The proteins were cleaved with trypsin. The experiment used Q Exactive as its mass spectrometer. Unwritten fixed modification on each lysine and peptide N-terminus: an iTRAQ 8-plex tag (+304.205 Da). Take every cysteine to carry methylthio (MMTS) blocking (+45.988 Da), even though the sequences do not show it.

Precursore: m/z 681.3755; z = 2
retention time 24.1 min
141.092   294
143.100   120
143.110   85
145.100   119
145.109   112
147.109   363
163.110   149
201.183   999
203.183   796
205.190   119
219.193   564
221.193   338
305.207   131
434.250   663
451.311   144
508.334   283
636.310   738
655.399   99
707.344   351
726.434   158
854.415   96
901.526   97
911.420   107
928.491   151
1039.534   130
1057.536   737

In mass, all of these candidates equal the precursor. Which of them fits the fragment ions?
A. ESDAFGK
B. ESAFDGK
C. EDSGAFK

A, i.e. ESDAFGK.

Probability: 0.99
Fragment annotation:
b3	636.310
b1	434.250
b4	707.344
y2	508.334
y4	726.434
y6	928.491
y1	451.311
tag ion	305.207
b6	911.420
y3	655.399
b5	854.415